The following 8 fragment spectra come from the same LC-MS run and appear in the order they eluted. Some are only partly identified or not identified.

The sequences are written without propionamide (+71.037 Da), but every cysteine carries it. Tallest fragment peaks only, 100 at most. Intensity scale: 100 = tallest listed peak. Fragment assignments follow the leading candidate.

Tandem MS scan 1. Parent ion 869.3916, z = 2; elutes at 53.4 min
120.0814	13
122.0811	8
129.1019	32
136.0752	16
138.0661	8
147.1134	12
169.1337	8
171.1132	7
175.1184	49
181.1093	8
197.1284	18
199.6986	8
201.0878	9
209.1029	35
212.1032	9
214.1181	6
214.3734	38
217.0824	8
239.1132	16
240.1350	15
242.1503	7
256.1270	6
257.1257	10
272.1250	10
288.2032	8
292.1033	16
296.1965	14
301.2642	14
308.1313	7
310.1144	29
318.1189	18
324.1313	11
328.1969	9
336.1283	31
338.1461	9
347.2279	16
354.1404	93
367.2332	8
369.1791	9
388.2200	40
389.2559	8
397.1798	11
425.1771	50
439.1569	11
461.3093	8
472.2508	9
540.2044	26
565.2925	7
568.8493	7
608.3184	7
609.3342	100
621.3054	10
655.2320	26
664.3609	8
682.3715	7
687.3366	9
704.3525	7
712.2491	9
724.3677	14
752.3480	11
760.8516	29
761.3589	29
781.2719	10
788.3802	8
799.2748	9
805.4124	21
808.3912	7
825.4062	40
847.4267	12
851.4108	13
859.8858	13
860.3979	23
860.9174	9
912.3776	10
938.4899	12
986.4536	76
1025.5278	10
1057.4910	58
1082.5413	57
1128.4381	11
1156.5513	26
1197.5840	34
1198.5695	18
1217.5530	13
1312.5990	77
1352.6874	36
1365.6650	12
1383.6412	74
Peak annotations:
mz,ion
175.1184,y1 +R
288.2032,y2 +I
389.2559,y3 +T
609.3342,y5 +GY
724.3677,y6 +D
825.4062,y7 +T
938.4899,y8 +I
1025.5278,y9 +S
1082.5413,y10 +G
1197.5840,y11 +D
1312.5990,y12 +D
1383.6412,y13 +A
760.8516,y14 2+ +H
217.0824,b2 +DT
354.1404,b3 +H
425.1771,b4 +A
540.2044,b5 +D
655.2320,b6 +D
712.2491,b7 +G
799.2748,b8 +S
912.3776,b9 +I
1128.4381,b11 +TD
808.3912,y7-NH3
752.3480,y14-NH3 2+
336.1283,b3-H2O
781.2719,b8-H2O
397.1798,a4
859.8858,prec-H2O 2+
181.1093,internal-HA-CO
209.1029,internal-HA
239.1132,internal-TH
324.1313,internal-HAD
439.1569,internal-HADD
136.0752,imm Y
761.3589,y14 2+ isotope
Putative peptide: DTHADDGSITDGYTIR at M+1
Probability correct: 0.99
Alternatives: nothing close

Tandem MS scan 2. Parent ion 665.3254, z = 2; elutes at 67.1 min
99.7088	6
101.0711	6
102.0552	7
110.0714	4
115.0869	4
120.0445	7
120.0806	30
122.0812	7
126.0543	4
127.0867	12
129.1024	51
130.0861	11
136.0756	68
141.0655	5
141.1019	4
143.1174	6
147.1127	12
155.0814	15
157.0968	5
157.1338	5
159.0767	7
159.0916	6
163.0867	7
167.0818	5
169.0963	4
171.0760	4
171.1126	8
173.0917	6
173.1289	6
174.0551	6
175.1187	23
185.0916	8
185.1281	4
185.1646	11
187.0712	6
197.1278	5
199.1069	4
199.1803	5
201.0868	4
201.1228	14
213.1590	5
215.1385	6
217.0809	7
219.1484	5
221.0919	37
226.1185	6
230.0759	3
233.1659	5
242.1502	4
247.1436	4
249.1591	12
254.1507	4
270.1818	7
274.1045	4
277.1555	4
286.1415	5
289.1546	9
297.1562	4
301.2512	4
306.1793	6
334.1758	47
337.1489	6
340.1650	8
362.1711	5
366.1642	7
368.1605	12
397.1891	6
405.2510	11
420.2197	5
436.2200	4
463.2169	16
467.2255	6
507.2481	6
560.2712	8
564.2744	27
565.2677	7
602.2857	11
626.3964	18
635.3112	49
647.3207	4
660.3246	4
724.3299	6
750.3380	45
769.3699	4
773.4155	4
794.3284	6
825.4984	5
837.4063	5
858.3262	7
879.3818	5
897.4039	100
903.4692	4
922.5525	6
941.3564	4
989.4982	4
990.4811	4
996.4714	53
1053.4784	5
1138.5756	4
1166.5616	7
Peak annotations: none made
Putative peptide: no reliable match

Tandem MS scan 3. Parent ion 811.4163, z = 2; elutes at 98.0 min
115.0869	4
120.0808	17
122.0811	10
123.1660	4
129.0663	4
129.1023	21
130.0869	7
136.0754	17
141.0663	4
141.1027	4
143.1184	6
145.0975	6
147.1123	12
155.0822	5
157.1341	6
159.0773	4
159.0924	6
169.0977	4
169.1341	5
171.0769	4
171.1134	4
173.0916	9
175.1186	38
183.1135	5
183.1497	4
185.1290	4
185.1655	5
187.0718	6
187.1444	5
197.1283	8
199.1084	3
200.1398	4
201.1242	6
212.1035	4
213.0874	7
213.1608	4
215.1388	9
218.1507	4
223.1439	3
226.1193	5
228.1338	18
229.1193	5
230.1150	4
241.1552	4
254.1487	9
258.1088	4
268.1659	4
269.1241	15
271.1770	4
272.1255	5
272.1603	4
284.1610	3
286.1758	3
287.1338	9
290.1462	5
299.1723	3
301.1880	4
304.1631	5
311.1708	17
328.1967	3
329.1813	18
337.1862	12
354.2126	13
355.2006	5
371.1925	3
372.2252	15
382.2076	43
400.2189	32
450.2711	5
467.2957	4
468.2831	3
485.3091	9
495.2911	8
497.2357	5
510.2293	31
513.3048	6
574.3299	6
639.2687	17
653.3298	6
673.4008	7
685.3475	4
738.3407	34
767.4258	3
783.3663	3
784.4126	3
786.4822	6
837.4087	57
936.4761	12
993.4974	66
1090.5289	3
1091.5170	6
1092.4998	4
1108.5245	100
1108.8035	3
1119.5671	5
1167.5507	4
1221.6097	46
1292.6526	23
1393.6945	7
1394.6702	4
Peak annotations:
mz,ion
175.1186,y1 +R
290.1462,y2 +D
510.2293,y4 +GY
639.2687,y5 +E
738.3407,y6 +V
837.4087,y7 +V
936.4761,y8 +V
993.4974,y9 +G
1108.5245,y10 +D
1221.6097,y11 +I
1292.6526,y12 +A
1393.6945,y13 +T
228.1338,b3 +GGL
329.1813,b4 +T
400.2189,b5 +A
513.3048,b6 +I
685.3475,b8 +DG
784.4126,b9 +V
311.1708,b4-H2O
382.2076,b5-H2O
495.2911,b6-H2O
200.1398,a3
301.1880,a4
372.2252,a5
485.3091,a6
143.1184,internal-GL-CO
145.0975,internal-TA-CO
155.0822,internal-TA-H2O
157.1341,internal-AI-CO
159.0773,internal-EG-CO
171.1134,internal-GL
173.0916,internal-TA
185.1290,internal-AI
187.0718,internal-EG
187.1444,internal-LT-CO
197.1283,internal-LT-H2O
201.1242,internal-ID-CO
215.1388,internal-LT
229.1193,internal-ID
254.1487,internal-GLT-H2O
268.1659,internal-LTA-H2O
272.1255,internal-DGV
272.1603,internal-GLT
286.1758,internal-LTA
371.1925,internal-DGVV
136.0754,imm Y
Putative peptide: GGLTAIDGVVVEGYDR at M+1
Probability correct: 0.99
Alternatives: nothing close

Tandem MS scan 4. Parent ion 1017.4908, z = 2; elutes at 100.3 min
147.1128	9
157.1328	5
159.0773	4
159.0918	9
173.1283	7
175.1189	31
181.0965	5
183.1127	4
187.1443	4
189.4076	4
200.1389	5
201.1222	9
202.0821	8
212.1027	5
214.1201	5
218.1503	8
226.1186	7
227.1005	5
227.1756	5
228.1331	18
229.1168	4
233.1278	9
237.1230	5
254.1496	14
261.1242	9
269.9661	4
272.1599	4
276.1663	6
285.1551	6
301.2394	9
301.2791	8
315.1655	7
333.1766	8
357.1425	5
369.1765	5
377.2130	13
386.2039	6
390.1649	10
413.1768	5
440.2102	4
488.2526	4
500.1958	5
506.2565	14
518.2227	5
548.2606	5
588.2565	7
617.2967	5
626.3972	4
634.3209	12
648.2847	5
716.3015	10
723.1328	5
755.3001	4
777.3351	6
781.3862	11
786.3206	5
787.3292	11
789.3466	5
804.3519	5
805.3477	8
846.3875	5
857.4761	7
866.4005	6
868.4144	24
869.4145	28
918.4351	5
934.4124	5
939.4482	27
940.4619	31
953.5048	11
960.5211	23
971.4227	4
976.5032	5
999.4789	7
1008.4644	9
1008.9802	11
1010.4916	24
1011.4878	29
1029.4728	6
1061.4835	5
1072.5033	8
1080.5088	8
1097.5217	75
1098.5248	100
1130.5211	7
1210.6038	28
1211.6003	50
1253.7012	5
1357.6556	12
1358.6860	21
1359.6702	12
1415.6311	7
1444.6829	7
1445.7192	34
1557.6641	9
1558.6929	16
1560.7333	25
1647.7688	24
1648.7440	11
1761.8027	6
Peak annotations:
mz,ion
175.1189,y1 +R
276.1663,y2 +T
377.2130,y3 +T
506.2565,y4 +E
634.3209,y5 +Q
781.3862,y6 +F
868.4144,y7 +S
939.4482,y8 +A
1010.4916,y9 +A
1097.5217,y10 +S
1210.6038,y11 +I
1357.6556,y12 +F
1444.6829,y13 +S
159.0773,b2 +AS
272.1599,b3 +L
386.2039,b4 +N
588.2565,b6 +SD
488.2526,y4-H2O
617.2967,y5-NH3
1080.5088,y10-NH3
254.1496,b3-H2O
369.1765,b4-NH3
804.3519,b8-H2O
805.3477,b8-NH3
315.1655,internal-SLN
869.4145,y7 isotope
1011.4878,y9 isotope
1098.5248,y10 isotope
1211.6003,y11 isotope
Putative peptide: ASLNSDSFISAASFQETTR at M+2
Probability correct: 0.99
Alternatives: nothing close

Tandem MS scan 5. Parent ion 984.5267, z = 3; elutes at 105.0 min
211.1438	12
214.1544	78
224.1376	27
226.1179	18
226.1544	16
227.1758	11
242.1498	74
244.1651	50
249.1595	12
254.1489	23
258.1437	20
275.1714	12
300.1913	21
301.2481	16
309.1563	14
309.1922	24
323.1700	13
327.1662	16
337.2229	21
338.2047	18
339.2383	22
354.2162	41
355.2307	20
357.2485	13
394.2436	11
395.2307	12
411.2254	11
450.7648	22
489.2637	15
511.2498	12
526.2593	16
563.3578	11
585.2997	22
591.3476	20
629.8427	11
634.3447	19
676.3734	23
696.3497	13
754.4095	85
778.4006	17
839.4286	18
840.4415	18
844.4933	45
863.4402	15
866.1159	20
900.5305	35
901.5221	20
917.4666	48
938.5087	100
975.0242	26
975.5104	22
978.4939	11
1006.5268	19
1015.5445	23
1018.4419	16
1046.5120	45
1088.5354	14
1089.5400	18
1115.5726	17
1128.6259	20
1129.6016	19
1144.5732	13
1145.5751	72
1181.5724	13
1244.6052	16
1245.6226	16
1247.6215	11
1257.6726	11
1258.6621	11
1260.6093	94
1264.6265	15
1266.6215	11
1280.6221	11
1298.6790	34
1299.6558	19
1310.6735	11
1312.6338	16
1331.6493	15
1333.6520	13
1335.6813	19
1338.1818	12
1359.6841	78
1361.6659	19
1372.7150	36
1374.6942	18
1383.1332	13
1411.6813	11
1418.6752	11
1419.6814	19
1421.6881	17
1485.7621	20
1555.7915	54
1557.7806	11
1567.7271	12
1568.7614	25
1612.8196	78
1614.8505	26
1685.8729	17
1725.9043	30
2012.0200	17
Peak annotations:
mz,ion
275.1714,y2 +QK
900.5305,y8
450.7648,y8 2+
1015.5445,y9 +D
1128.6259,y10 +L
1257.6726,y11 +E
1372.7150,y12 +D
1485.7621,y13 +L
1614.8505,y14 +Q[Deamidated]
1685.8729,y15 +A
2012.0200,y18 +PTQ
1006.5268,y18 2+
1298.6790,y23 2+
354.2162,b4
676.3734,b7 +PPQ
839.4286,b8 +Y
938.5087,b9 +V
1335.6813,b13
1338.1818,b25 2+
258.1437,y2-NH3
411.2254,b8-H2O 2+
1247.6215,b12-NH3
226.1179,internal-GPA
309.1563,internal-PTQ-H2O
323.1700,internal-PPQ
327.1662,internal-PTQ
585.2997,internal-PPQYV
Putative peptide: KGPAPPQYVPTQAQ[Deamidated]LDELDGGRLELQK at M+2
Probability correct: 0.65
Alternatives: KGPAPPQYVPTQAQLDELDGGRLELQK at M+3 - 0.20; KGPAPPQYVPTQ[Deamidated]AQLDELDGGRLELQK at M+2 - 0.05

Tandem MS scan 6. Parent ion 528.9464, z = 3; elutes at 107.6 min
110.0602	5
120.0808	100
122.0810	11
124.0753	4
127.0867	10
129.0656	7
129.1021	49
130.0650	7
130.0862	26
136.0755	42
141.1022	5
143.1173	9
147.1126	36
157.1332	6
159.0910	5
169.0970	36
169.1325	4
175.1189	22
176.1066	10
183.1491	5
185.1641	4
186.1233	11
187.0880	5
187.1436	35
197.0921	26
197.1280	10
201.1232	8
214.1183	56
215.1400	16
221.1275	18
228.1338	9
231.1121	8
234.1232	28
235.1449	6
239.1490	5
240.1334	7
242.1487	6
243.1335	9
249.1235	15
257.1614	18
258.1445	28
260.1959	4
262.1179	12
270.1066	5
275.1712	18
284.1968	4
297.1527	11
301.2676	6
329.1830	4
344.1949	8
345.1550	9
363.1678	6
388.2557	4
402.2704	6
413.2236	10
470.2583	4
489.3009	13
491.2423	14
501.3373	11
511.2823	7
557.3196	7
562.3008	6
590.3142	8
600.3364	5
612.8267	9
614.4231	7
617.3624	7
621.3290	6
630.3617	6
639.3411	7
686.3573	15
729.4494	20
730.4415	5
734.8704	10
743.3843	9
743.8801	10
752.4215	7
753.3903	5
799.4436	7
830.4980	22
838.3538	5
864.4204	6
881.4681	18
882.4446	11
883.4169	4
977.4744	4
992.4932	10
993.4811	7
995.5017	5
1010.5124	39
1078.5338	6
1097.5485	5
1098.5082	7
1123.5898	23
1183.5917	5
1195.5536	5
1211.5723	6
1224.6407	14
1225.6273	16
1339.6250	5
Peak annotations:
mz,ion
147.1126,y1 +K
275.1712,y2 +Q
388.2557,y3 +I
489.3009,y4 +T
617.3624,y5 +Q
730.4415,y6 +L
881.4681,y7 +E[Cation:Na]
1010.5124,y8 +E
1123.5898,y9 +I
562.3008,y9 2+
1224.6407,y10 +T
612.8267,y10 2+
686.3573,y11 2+ +F
743.3843,y12 2+ +N
214.1183,b2 +VN
129.1021,y1-H2O
130.0862,y1-NH3
257.1614,y2-H2O
258.1445,y2-NH3
600.3364,y5-NH3
992.4932,y8-H2O
993.4811,y8-NH3
734.8704,y12-NH3 2+
197.0921,b2-NH3
838.3538,b7-NH3
186.1233,a2
187.1436,internal-TI-CO
197.1280,internal-TI-H2O
215.1400,internal-TI
221.1275,internal-FT-CO
231.1121,internal-FT-H2O
234.1232,internal-NF-CO
242.1487,internal-LQ
243.1335,internal-IE
249.1235,internal-FT
262.1179,internal-NF
345.1550,internal-NFT-H2O
363.1678,internal-NFT
120.0808,imm F
743.8801,y12 2+ isotope
Putative peptide: VNFTIEELQTIQK with a sodium ion in place of a proton (+21.982 Da) (unlocalised)
Probability correct: 0.90
Alternatives: nothing close

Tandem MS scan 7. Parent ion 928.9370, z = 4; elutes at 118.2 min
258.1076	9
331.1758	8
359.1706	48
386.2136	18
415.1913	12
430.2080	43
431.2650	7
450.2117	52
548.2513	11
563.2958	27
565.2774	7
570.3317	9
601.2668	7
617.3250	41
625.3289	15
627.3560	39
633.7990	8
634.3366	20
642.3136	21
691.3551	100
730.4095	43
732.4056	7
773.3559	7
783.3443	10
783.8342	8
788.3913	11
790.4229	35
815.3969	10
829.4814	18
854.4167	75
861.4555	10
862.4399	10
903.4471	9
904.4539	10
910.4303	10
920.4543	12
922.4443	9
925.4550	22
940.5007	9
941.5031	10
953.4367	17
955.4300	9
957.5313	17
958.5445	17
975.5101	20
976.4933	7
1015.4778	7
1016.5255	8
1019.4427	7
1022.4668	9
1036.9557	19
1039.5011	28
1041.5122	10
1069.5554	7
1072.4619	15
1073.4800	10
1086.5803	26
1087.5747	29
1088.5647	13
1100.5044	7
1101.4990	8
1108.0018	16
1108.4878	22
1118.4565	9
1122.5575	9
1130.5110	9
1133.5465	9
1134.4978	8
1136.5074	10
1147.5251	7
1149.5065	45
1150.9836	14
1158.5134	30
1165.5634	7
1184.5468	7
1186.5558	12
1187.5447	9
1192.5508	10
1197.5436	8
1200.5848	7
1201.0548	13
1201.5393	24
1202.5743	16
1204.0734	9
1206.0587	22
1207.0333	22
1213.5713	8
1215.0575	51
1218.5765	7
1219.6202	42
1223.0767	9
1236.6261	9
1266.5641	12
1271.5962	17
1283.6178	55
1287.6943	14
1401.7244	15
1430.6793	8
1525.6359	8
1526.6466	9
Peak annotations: none made
Putative peptide: no reliable match

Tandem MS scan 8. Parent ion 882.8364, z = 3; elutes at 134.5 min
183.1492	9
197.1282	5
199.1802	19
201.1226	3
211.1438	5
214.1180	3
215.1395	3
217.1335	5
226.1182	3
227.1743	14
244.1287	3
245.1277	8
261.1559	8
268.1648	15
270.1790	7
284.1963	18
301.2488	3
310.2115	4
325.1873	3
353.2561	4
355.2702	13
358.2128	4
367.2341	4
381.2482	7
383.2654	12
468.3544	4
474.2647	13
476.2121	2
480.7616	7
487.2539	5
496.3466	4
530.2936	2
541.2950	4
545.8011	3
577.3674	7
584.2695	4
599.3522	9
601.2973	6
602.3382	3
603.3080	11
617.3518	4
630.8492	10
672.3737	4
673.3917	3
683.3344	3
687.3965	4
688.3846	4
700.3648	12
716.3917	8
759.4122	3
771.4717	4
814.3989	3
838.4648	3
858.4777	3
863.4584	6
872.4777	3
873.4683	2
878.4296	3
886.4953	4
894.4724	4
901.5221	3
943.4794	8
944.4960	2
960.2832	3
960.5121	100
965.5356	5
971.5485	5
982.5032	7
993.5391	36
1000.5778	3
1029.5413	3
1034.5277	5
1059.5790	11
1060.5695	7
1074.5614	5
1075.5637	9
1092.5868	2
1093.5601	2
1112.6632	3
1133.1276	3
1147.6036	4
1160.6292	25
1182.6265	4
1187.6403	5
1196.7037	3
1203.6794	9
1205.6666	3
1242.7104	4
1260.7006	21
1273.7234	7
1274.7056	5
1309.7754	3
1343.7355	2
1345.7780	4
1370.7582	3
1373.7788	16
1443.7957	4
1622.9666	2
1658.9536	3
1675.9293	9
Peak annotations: none made
Putative peptide: not identified

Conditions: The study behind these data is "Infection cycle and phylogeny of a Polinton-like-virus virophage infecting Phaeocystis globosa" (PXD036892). Viral lysates: SDS lysis, SDS-PAGE and in-gel trypsin digestion, 60 min gradient. Cells: SDS lysis, bead beating and sonication, S-Trap in-solution trypsin digestion, 120 min gradient. Nano-LC-MS/MS on Q Exactive Plus or HF, positive mode, data-dependent HCD. Protease: trypsin. Fragmentation used: HCD.